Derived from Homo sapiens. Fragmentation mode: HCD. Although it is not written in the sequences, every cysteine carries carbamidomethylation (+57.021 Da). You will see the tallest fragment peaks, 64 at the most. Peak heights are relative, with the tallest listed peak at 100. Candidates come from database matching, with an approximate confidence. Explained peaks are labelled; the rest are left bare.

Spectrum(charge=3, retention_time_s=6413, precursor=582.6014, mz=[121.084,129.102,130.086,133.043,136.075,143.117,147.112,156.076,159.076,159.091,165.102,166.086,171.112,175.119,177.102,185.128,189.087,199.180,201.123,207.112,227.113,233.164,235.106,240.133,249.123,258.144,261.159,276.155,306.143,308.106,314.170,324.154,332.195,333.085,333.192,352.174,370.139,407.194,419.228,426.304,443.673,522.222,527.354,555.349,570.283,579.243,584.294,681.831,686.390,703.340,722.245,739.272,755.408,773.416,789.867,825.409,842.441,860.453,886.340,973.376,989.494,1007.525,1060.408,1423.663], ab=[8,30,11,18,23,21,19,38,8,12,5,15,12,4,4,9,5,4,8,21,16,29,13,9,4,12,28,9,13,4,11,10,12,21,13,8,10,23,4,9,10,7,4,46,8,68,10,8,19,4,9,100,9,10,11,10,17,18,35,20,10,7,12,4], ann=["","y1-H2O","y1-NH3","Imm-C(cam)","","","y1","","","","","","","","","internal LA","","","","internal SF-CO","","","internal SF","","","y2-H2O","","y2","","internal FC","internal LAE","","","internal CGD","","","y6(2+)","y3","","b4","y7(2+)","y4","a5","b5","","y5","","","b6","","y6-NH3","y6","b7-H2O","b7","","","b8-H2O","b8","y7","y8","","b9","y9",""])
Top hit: KLLAEMSSFCGDMEK
P(correct): 0.99
Modifications: only the fixed ones | Molecular formula: C73H120N18O25S3 | Calculated mass: 1744.7834 Da | Precursor mass error: -0.6 ppm | Explained intensity: 62% | Backbone bonds with an ion: 11 of 14 | Observed mass: 1744.782 Da | Stretches of unproven order: K1-A4